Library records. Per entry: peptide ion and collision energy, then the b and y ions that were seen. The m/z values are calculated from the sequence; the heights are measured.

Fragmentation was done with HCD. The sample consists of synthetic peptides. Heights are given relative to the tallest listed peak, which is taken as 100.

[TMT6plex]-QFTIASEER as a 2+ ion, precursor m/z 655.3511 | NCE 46
175.119	100	y1
304.162	56	y2
358.229	69	b1
505.297	46	b2
520.236	5	y4
591.273	9	y5
606.345	64	b3
704.357	8	y6
719.429	19	b4
790.466	11	b5
805.405	7	y7
877.498	3	b6
952.473	7	y8

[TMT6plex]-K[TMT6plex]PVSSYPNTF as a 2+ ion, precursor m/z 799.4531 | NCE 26
166.086	2	y1
267.134	3	y2
381.177	2	y3
478.230	54	y4
479.310	12	b5(2+)
560.842	53	b6(2+)
587.428	32	b1
609.368	7	b7(2+)
641.293	7	y5
666.390	49	b8(2+)
716.914	63	b9(2+)
783.549	6	b3
870.581	6	b4
957.613	21	b5
1011.478	12	y9
1120.677	100	b6
1331.772	5	b8

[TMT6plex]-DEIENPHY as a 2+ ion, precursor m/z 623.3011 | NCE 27
319.140	11	y2
345.197	3	b1
416.193	26	y3
474.240	6	b2
530.236	3	y4
532.764	56	b7(2+)
587.324	11	b3
659.278	1	y5
716.366	28	b4
772.362	1	y6
830.409	100	b5
901.405	2	y7
927.462	6	b6

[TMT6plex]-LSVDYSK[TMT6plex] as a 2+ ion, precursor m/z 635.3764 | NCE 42
343.254	77	b1
376.276	47	y1
430.286	70	b2
463.308	48	y2
529.355	19	b3
644.382	100	b4
741.398	30	y4
807.445	11	b5
840.466	11	y5
894.477	9	b6
927.498	27	y6

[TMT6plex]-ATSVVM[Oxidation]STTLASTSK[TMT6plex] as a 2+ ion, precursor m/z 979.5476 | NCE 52
301.207	83	b1
376.276	24	y1
402.255	69	b2
463.308	21	y2
489.287	100	b3
564.355	9	y3
588.355	41	b4
651.387	8	y4
687.424	15	b5
722.425	4	y5
835.509	3	y6
936.556	3	y7

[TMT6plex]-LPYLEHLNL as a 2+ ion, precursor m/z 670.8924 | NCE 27
246.145	4	y2
343.254	18	b1
359.229	5	y3
491.782	100	b6(2+)
496.288	11	y4
548.324	71	b7(2+)
603.370	4	b3
605.345	60	b8(2+)
625.330	2	y5
716.454	7	b4
738.414	1	y6
845.497	32	b5
982.556	9	b6
998.531	6	y8
1095.640	2	b7

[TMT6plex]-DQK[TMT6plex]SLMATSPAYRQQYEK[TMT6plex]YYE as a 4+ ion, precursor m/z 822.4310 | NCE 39
148.060	11	y1
311.124	14	y2
345.197	100	b1
415.760	17	b3(2+)
459.276	56	b4(2+)
473.256	20	b2
515.818	83	b5(2+)
581.339	79	b6(2+)
616.857	48	b7(2+)
667.381	39	b8(2+)
710.897	36	b9(2+)
759.424	5	b10(2+)
768.388	4	y9(2+)
794.942	17	b11(2+)
819.426	8	b17(3+)
831.445	25	y4
876.474	10	b12(2+)
917.546	4	b4
933.965	16	y12(2+)
960.488	15	y5
977.481	9	y13(2+)
981.509	7	y20(3+)
1028.005	6	y14(2+)
1063.523	9	y15(2+)
1123.551	11	y6
1129.043	10	y16(2+)
1161.670	7	b6
1185.586	5	y17(2+)
1228.636	6	b17(2+)
1229.102	11	y18(2+)
1333.755	4	b8

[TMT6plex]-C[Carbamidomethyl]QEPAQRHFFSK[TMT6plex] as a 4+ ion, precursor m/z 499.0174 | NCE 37
376.276	21	y1
390.201	32	b1
447.755	3	y5(2+)
449.589	6	y9(3+)
463.308	68	y2
518.259	50	b2
525.806	6	y6(2+)
550.279	31	b7(2+)
589.835	20	y7(2+)
610.376	35	y3
618.809	27	b8(2+)
625.354	39	y8(2+)
647.302	41	b3
673.880	100	y9(2+)
692.343	6	b9(2+)
738.401	4	y10(2+)
757.445	10	y4
894.503	12	y5
1099.552	3	b7

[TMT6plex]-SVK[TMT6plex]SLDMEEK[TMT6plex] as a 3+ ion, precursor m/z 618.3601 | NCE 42
317.202	32	b1
376.276	61	y1
387.268	15	b3(2+)
416.271	22	b2
430.784	21	b4(2+)
487.326	15	b5(2+)
505.318	34	y2
544.839	100	b6(2+)
610.360	10	b7(2+)
634.361	17	y3
674.881	18	b8(2+)
719.405	10	y8(2+)
739.402	12	b9(2+)
765.401	49	y4
768.939	10	y9(2+)
773.529	4	b3
860.561	6	b4
880.428	17	y5
993.512	7	y6
1080.544	16	y7
1088.672	12	b6

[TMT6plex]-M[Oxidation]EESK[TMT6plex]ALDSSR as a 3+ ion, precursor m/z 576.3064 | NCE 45
175.119	47	y1
262.151	7	y2
349.183	100	y3
377.206	2	b1
464.210	8	y4
503.298	9	y7(2+)
506.248	2	b2
540.294	2	b5(2+)
546.814	10	y8(2+)
575.813	2	b6(2+)
577.294	5	y5
611.335	8	y9(2+)
648.331	10	y6
675.857	12	y10(2+)
1092.621	1	y8